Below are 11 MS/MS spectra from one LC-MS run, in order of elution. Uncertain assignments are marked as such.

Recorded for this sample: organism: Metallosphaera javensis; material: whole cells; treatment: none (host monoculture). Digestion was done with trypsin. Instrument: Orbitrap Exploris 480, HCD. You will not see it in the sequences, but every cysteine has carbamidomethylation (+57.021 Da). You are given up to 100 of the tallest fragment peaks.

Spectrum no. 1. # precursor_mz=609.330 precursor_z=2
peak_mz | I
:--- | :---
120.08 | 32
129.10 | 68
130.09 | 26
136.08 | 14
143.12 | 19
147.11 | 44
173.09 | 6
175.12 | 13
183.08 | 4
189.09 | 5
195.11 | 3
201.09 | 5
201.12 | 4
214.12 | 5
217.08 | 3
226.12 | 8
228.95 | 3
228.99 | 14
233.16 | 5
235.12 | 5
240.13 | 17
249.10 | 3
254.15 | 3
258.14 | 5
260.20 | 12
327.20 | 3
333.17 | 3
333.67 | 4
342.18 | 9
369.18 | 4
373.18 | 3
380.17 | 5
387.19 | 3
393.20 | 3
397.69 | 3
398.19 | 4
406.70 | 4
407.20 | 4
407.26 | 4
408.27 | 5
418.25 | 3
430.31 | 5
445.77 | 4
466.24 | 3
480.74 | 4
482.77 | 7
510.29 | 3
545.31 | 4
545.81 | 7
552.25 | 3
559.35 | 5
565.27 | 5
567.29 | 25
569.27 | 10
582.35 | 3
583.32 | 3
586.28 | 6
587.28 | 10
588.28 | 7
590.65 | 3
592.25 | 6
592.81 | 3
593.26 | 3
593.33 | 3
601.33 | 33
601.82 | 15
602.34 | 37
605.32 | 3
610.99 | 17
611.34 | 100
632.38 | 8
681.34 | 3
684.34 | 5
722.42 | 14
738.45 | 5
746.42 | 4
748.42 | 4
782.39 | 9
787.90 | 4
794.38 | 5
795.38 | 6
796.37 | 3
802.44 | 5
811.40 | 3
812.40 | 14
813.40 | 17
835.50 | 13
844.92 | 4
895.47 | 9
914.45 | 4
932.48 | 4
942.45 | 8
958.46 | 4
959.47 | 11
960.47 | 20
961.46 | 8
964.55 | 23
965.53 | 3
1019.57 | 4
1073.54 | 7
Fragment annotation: imm. F (120.08) | y1-H2O (129.10) | y1-NH3 (130.09) | y1 (147.11) | a2 (173.09) | b2-H2O (183.08) | b2 (201.09) | y2 (260.20) | b6-H2O²⁺ (333.17) | b7-NH3²⁺ (397.69) | y3 (407.26) | b5 (586.28) | y5 (632.38) | y6 (746.42) | b7-NH3 (794.38) | b7 (811.40) | b8 (958.46)
Putative peptide: EAEK(me)NPQFIK
Confidence: possible
Could also be: EAE(me)KNPQFIK (unlikely); EAE(me)KNPQFLK (unlikely)

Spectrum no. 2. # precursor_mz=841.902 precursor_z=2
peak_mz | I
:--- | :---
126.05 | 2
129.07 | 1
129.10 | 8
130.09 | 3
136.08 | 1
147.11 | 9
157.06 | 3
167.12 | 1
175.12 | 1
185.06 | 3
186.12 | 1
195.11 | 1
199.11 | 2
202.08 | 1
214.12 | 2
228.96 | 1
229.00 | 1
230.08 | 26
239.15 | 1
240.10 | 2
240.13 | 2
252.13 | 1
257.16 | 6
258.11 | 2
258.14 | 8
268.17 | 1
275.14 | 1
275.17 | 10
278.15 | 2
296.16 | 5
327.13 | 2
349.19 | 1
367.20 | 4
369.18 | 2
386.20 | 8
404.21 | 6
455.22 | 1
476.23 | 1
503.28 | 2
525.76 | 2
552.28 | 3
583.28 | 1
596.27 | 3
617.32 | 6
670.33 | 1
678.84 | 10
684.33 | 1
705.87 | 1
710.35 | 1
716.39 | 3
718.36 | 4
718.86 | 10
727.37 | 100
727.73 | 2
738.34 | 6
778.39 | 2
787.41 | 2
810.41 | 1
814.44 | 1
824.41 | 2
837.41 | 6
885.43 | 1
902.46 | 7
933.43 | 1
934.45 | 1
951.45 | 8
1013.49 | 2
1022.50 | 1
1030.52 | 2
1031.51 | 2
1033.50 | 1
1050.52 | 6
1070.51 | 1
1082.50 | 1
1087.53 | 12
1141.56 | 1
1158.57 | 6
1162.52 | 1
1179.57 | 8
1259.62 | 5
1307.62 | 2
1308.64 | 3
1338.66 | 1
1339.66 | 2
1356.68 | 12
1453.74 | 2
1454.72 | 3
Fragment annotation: int AG (129.07) | y1-H2O (129.10) | y1-NH3 (130.09) | y1 (147.11) | int PP-CO (167.12) | int VN-CO (186.12) | int PP (195.11) | int PT (199.11) | a2 (202.08) | int VN (214.12) | b2 (230.08) | int EQ-H2O (240.10) | y2-H2O (257.16) | int EQ (258.11) | y2-NH3 (258.14) | y2 (275.17) | int PPT-H2O (278.15) | int PPT (296.16) | b3 (327.13) | int PPTA (367.20) | y3-H2O (386.20) | y3 (404.21) | int PTAGQ (455.22) | y4 (503.28) | b6 (596.27) | y5 (617.32) | y13-NH3²⁺ (670.33) | y13²⁺ (678.84) | y6 (716.39) | y14-H2O²⁺ (718.36) | y14²⁺ (727.37) | y8-NH3 (885.43) | y8 (902.46) | y9-NH3 (1013.49) | y9 (1030.52) | y10-NH3 (1070.51) | y10 (1087.53) | y11 (1158.57) | b12-H2O (1162.52) | y12 (1259.62) | y13-H2O (1338.66) | y13-H2O M+1 (1339.66) | y13 (1356.68) | y14 (1453.74)
Putative peptide: N(deam)NPPTAGQGEVNVEQK
Confidence: possible
Could also be: NN(deam)PPTAGQGEVNVEQK (possible)
Localization is not certain.

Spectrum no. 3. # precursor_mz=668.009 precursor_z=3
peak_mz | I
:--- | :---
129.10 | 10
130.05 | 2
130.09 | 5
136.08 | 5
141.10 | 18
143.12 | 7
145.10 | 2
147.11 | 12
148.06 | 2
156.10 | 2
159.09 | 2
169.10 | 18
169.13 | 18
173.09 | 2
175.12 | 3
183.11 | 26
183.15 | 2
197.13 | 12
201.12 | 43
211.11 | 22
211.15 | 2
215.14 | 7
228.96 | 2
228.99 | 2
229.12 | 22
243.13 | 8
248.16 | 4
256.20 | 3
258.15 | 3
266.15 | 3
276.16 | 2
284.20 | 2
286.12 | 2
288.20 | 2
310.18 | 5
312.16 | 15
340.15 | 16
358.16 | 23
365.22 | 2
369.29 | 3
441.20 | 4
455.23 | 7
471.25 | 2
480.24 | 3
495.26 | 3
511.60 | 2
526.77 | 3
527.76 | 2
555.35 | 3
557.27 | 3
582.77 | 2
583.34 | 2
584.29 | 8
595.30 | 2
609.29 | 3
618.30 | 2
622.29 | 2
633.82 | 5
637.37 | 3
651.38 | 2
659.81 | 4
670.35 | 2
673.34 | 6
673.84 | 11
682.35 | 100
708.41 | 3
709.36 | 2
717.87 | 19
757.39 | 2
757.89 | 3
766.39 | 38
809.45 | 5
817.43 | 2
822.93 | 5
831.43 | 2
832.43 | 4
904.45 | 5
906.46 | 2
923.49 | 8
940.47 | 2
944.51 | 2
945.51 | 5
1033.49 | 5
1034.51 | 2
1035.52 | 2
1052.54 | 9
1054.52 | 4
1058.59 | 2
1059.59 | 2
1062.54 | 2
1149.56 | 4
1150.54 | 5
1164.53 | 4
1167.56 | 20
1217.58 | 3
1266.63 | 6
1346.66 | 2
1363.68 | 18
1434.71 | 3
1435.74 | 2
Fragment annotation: y1-H2O (129.10) | y1-NH3 (130.09) | imm. Y (136.08) | int PA-CO (141.10) | int TA-CO (145.10) | y1 (147.11) | int PA (169.10) | int PV-CO (169.13) | int TA (173.09) | int LP-CO (183.15) | int PV (197.13) | a2 (201.12) | b2-H2O (211.11) | int LP (211.15) | int EL-CO (215.14) | b2 (229.12) | int EL (243.13) | int PAP (266.15) | y2 (310.18) | int PVD (312.16) | b3-H2O (340.15) | b3 (358.16) | int PAPV (365.22) | int PVDE (441.20) | b4 (471.25) | y4 (495.26) | y9²⁺ (526.77) | y10²⁺ (584.29) | int PAPVDE (609.29) | y11²⁺ (633.82) | y5 (637.37) | y12-H2O²⁺ (673.34) | y12-NH3²⁺ (673.84) | y12²⁺ (682.35) | y6 (708.41) | y13²⁺ (717.87) | y14-H2O²⁺ (757.39) | y14-NH3²⁺ (757.89) | y14²⁺ (766.39) | y7 (809.45) | y15²⁺ (822.93) | y8 (923.49) | y9 (1052.54) | y10-H2O (1149.56) | y10-NH3 (1150.54) | y10 (1167.56) | y11 (1266.63) | y12-NH3 (1346.66) | y12 (1363.68) | y13 (1434.71)
Putative peptide: EVELPAPVDENTAK(me)ANYK
Confidence: probable

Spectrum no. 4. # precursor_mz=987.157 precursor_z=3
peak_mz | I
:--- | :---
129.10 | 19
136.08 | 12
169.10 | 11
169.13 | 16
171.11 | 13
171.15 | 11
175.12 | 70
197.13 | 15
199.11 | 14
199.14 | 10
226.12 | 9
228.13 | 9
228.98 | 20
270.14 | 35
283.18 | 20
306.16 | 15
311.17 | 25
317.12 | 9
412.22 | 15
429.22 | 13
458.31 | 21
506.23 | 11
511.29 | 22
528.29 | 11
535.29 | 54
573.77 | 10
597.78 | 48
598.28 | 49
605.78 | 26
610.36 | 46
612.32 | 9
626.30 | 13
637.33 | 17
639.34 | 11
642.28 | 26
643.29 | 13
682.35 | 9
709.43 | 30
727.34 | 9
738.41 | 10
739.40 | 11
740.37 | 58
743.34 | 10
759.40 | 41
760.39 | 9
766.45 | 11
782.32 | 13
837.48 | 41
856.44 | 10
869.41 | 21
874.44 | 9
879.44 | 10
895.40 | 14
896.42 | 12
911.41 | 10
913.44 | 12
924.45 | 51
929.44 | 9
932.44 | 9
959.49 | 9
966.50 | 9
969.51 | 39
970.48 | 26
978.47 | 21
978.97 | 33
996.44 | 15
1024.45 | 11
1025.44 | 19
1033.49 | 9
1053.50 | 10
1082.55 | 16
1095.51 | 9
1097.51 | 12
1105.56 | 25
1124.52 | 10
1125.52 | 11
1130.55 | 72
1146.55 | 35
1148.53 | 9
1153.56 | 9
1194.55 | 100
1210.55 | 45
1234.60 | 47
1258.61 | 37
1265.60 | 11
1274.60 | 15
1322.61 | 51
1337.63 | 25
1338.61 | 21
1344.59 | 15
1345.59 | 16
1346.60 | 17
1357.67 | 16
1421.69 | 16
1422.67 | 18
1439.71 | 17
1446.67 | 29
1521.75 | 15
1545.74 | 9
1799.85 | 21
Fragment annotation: b2-H2O (169.10) | y1 (175.12) | b3-H2O (270.14) | y2 (306.16) | y4 (506.23) | y10²⁺ (605.78) | b8-NH3 (896.42) | y7 (911.41) | b8 (913.44) | y18-H2O²⁺ (966.50) | y10 (1210.55) | y12 (1338.61) | y26-H2O²⁺ (1421.69)
Putative peptide: VSTPVNWEPGKEVVVGAPTTLM(diox)EAEMR
Confidence: possible

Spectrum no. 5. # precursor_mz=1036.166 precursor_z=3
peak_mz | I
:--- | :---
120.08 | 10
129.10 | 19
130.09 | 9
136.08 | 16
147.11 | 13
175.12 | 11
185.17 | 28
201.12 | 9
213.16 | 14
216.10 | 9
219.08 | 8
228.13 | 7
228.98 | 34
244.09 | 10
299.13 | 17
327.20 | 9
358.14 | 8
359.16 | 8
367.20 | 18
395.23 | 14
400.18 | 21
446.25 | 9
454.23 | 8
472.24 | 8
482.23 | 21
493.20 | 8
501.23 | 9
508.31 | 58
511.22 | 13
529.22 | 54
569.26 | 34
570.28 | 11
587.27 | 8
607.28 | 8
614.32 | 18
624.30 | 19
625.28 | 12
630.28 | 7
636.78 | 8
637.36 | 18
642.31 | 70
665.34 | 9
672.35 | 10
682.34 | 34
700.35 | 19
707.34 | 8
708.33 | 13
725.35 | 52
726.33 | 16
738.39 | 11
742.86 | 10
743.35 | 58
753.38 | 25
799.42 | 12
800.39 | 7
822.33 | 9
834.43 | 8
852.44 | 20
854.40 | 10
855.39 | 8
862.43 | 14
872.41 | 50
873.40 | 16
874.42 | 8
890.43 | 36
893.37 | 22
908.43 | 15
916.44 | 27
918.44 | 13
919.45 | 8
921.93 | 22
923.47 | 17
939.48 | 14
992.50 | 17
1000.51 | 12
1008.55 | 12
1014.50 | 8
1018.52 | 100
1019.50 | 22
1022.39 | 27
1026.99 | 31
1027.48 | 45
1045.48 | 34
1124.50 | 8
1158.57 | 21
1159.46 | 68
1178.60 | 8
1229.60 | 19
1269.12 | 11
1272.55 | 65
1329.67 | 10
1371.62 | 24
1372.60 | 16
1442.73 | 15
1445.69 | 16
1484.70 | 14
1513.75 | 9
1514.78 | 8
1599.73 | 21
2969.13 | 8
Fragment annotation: y1-H2O (129.10) | y1-NH3 (130.09) | imm. Y (136.08) | y1 (147.11) | a2 (185.17) | b2 (213.16) | b3 (327.20) | int NEN (358.14) | y3 (367.20) | y4 (482.23) | y5 (569.26) | b13²⁺ (665.34) | y6 (682.34) | y7 (753.38) | b17²⁺ (874.42) | y17-H2O²⁺ (908.43) | y8 (916.44) | b8 (918.44) | precursor-CH4SO³⁺ (1014.50) | y9-H2O (1027.48) | y9 (1045.48) | y10 (1158.57) | y11 (1229.60) | b24²⁺ (1269.12) | b13 (1329.67) | b14 (1442.73) | y13 (1445.69)
Putative peptide: VLNENPNHPGSLGIAM(ox)SEAIEYALSN(deam)GYK as its M+1 isotope
Confidence: likely

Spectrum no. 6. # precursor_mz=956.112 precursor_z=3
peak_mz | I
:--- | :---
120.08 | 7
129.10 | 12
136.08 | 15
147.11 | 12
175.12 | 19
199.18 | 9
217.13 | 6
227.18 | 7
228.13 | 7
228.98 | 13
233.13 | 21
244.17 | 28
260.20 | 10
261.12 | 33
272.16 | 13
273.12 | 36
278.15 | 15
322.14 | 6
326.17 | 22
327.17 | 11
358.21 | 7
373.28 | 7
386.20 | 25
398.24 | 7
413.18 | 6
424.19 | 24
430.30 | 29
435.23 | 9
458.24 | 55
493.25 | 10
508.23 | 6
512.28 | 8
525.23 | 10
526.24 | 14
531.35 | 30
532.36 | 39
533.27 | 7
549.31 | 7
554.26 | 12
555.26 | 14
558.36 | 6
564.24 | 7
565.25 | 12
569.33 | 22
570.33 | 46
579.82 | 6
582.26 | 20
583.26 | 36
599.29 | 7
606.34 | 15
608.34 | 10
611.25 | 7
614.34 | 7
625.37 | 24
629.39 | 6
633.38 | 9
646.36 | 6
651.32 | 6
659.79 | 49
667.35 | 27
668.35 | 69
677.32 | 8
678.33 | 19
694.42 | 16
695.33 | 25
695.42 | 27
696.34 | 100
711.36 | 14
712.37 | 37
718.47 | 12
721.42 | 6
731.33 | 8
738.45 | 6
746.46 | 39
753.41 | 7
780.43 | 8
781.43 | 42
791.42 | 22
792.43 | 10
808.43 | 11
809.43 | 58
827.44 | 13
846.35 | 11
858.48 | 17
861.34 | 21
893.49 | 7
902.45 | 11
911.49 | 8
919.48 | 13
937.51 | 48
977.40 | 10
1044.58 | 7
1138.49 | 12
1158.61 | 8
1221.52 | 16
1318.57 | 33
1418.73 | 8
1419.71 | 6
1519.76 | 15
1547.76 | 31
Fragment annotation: imm. F (120.08) | imm. Y (136.08) | y1 (175.12) | y2-NH3 (273.12) | int PSNN (413.18) | y4 (458.24) | b10²⁺ (579.82) | y11²⁺ (611.25) | b5 (633.38) | y12²⁺ (659.79) | a6 (718.47) | y7 (731.33) | b6 (746.46) | y8 (846.35) | y9 (977.40) | b9 (1044.58) | b10 (1158.61) | y11 (1221.52) | y12 (1318.57) | b12 (1418.73) | a13 (1519.76) | b13 (1547.76)
Putative peptide: RLLSYLPSNNMEEPPFMDTGDPADR as its M+1 isotope
Confidence: confident

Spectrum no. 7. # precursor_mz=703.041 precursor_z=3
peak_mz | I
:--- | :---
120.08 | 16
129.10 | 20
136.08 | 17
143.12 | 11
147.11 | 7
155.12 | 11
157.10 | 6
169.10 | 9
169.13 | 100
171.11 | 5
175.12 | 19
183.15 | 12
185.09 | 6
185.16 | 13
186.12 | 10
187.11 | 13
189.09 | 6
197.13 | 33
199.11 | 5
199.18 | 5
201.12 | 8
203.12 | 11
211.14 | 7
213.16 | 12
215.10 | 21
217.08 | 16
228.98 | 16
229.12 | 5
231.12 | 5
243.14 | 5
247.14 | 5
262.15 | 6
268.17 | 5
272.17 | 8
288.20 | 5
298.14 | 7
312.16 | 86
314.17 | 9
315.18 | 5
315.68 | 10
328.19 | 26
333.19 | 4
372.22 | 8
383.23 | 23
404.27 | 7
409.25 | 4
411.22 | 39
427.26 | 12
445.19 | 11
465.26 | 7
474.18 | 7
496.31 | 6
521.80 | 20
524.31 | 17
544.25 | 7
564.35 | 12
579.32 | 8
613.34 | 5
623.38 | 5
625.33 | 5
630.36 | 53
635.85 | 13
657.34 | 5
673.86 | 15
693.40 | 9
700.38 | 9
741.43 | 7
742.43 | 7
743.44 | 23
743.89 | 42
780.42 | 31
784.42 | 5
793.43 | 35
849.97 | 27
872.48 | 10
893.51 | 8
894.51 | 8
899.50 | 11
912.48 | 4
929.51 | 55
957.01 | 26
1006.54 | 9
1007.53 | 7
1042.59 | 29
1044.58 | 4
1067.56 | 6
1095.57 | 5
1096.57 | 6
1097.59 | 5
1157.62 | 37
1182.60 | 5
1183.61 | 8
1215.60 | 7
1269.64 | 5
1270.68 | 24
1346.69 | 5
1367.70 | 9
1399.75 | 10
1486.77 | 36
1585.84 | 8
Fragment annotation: imm. F (120.08) | imm. Y (136.08) | b2-NH3 (169.10) | y1 (175.12) | b2 (186.12) | y2 (288.20) | b3-H2O (315.18) | b3 (333.19) | y4 (564.35) | y5 (693.40) | b7 (741.43) | y6 (780.42) | y9 (1095.57) | y9 M+1 (1096.57) | y10 (1182.60) | y11 (1269.64)
Putative peptide: GKFPTPLPSSSD(me)VSEYILR
Confidence: unlikely

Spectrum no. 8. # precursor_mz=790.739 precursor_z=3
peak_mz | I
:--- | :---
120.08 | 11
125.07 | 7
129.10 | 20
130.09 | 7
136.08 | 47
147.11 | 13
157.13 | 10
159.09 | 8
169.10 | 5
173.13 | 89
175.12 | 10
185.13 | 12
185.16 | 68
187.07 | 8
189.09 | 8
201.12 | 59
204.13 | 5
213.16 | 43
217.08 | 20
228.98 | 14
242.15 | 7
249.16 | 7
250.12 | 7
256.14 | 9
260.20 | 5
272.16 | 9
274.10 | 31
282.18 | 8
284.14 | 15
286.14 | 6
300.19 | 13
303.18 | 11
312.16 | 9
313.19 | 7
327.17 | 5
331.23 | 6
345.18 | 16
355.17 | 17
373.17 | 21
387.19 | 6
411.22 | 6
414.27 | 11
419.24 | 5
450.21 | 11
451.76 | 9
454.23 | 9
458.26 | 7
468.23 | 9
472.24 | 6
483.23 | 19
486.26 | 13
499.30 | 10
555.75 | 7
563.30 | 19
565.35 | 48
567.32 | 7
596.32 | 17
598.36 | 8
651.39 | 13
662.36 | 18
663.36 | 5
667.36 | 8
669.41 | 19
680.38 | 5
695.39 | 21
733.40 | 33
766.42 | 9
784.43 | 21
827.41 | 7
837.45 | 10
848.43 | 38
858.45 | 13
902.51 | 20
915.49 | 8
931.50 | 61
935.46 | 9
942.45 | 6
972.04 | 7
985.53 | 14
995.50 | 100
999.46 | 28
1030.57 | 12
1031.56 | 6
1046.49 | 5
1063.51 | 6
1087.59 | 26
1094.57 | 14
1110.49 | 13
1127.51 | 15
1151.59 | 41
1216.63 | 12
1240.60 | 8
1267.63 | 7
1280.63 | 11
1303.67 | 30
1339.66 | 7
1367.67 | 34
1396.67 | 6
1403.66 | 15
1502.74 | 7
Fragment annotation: y1-H2O (129.10) | y1-NH3 (130.09) | imm. Y (136.08) | y1 (147.11) | imm. W (159.09) | a2 (173.13) | b2 (201.12) | y2 (260.20) | b3 (272.16) | int IAP (282.18) | int AQL (313.19) | y3 (331.23) | int PHAL (419.24) | int PWAQ (483.23) | y10-NH3²⁺ (555.75) | y5 (565.35) | int PWAQL (596.32) | y6-H2O (662.36) | y6 (680.38) | int PWAQLV (695.39) | y7 (827.41) | y9-CH4SO (935.46) | y8 (942.45) | y9 (999.46) | y10-CH4SO (1063.51) | y10-NH3 (1110.49) | y10 (1127.51) | y11 (1240.60) | y12-CH4SO (1339.66) | y12 (1403.66) | y13 (1502.74)
Putative peptide: SIAPWAQLVYIQGDM(ox)DPHALK as its M+1 isotope
Confidence: confident

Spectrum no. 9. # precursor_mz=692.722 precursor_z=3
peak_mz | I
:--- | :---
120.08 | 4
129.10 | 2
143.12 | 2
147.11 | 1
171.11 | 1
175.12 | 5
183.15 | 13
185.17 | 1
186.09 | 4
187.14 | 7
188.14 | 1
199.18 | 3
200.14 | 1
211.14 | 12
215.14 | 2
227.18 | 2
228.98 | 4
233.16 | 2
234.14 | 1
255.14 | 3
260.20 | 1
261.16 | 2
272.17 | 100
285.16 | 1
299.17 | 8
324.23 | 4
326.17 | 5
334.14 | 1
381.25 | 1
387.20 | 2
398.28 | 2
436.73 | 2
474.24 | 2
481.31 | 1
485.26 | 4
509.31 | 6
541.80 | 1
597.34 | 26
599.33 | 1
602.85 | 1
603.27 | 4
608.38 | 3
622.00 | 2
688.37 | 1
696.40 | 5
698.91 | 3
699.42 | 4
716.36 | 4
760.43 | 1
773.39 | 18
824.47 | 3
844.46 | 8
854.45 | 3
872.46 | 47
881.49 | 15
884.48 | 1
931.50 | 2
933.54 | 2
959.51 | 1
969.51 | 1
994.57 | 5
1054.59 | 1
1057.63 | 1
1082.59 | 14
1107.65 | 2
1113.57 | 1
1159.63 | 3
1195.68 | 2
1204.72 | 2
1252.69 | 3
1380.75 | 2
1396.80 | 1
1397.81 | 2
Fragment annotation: int LG-CO (143.12) | int LG (171.11) | y1 (175.12) | int PL-CO (183.15) | int GQ (186.09) | int LL-CO (199.18) | int PL (211.14) | int LL (227.18) | y2-NH3 (255.14) | y2 (272.17) | int GQV (285.16) | y5²⁺ (299.17) | int PLL (324.23) | int PLD (326.17) | y3 (387.20) | b8²⁺ (436.73) | b4 (474.24) | b9²⁺ (485.26) | int PLLGQ (509.31) | b10²⁺ (541.80) | y5 (597.34) | y11²⁺ (602.85) | int PLLGQV (608.38) | a6 (688.37) | y6 (696.40) | b6 (716.36) | b7 (773.39) | y7 (824.47) | a8 (844.46) | b8-H2O (854.45) | b8 (872.46) | y8 (881.49) | b9 (969.51) | y9 (994.57) | a10 (1054.59) | b10 (1082.59) | y10 (1107.65) | b11 (1195.68) | y11 (1204.72) | b12 (1252.69) | b13 (1380.75)
Putative peptide: K(me)MAEELGVPLLGQVPLDPR
Confidence: likely
Could also be: KMAE(me)ELGVPLLGQVPLDPR (unlikely)
Localization is not certain.

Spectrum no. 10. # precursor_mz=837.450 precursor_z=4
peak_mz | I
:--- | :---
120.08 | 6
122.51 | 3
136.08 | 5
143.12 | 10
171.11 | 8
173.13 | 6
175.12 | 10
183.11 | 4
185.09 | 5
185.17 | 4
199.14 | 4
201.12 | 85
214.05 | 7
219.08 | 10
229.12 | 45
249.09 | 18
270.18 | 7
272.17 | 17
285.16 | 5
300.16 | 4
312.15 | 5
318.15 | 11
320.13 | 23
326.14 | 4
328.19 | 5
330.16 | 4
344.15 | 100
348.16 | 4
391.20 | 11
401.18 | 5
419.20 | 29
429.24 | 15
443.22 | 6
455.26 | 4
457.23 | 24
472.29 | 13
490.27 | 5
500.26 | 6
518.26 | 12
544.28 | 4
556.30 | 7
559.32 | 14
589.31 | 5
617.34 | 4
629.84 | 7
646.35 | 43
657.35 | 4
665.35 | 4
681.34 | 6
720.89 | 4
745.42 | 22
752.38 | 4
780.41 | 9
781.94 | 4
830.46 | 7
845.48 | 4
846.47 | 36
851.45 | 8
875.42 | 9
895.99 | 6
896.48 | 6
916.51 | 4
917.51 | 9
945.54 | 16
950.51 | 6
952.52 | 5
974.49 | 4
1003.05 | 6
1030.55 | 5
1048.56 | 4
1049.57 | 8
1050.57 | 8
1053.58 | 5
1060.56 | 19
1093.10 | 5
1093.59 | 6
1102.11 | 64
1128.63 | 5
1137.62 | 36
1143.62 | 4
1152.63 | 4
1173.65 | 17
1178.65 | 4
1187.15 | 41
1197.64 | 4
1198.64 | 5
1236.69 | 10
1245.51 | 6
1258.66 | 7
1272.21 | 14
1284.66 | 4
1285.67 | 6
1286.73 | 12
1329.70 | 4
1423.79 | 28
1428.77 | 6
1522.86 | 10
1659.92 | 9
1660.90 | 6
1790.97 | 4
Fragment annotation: int AV-CO (143.12) | int AV (171.11) | int SP (185.09) | int VV (199.14) | a2 (201.12) | int M(ox)A (219.08) | b2 (229.12) | int TM(ox) (249.09) | int PTT (300.16) | b3-H2O (326.14) | b3 (344.15) | int VTM(ox) (348.16) | a4 (429.24) | y4-NH3 (455.26) | b4 (457.23) | y4 (472.29) | b5 (556.30) | y5 (559.32) | y6 (646.35) | b6 (657.35) | y7 (745.42) | y15²⁺ (830.46) | y8 (846.47) | b8 (875.42) | y16²⁺ (895.99) | y9 (945.54) | y17²⁺ (952.52) | b9 (974.49) | y18²⁺ (1003.05) | y19²⁺ (1053.58) | y10 (1060.56) | y20-H2O²⁺ (1093.10) | y20-NH3²⁺ (1093.59) | y20²⁺ (1102.11) | y21-H2O²⁺ (1128.63) | y21²⁺ (1137.62) | y11 (1173.65) | y22-NH3²⁺ (1178.65) | y22²⁺ (1187.15) | y23²⁺ (1236.69) | y24²⁺ (1272.21) | y12 (1286.73) | y13 (1423.79) | y14 (1522.86) | y15 (1659.92) | y16 (1790.97)
Putative peptide: DLDIVTM(ox)AVVAPTTLMHVHLLDVTVSSPVT(fo)K
Confidence: likely
Could also be: DLDIVTM(ox)AVVAPTTLMHVHLLDVTVSS(fo)PVTK (unlikely)
Localization is not certain.

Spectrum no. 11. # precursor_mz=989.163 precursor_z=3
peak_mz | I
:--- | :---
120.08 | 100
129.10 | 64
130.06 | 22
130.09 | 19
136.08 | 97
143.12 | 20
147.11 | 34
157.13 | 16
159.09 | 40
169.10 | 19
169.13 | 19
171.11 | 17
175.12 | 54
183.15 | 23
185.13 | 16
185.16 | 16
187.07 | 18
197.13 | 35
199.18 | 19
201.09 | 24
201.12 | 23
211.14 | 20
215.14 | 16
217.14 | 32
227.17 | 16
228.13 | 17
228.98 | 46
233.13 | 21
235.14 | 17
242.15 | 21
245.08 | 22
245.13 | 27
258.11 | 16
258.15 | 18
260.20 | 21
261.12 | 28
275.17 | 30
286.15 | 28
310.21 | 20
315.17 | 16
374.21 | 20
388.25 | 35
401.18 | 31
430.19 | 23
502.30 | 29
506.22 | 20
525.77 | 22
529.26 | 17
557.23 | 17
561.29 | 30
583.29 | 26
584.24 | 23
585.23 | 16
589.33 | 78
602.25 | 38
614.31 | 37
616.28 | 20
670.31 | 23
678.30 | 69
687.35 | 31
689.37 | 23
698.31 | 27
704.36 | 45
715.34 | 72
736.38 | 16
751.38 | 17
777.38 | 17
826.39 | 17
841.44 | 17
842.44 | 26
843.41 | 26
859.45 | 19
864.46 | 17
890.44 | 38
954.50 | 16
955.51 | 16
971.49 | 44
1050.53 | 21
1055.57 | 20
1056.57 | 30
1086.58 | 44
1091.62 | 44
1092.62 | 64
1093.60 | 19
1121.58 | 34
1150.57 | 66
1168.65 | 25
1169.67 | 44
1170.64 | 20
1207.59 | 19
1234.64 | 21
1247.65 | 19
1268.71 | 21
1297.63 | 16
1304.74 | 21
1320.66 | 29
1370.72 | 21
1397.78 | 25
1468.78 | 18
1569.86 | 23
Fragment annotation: imm. F (120.08) | imm. Y (136.08) | imm. W (159.09) | y1 (175.12) | b2 (242.15) | int GEA (258.11) | int PYL (374.21) | b10²⁺ (525.77) | b11²⁺ (561.29) | b5 (583.29) | y5 (678.30) | b7 (751.38) | y6 (777.38) | b8 (864.46) | y7 (890.44) | b10 (1050.53) | b11 (1121.58) | y9 (1150.57) | b12 (1234.64) | y10 (1297.63) | y11-CH4SO (1320.66)
Putative peptide: LQHGFPALGEALEAFSFPYLVP(ox)GWM(ox)R
Confidence: unlikely
Could also be: LQHGFPALGEALEAFSFPYLVP(ox)GW(ox)MR (unlikely); LQHGFPALGEALEAFSFPYLVPGW(ox)M(ox)R (unlikely)
Localization is not certain.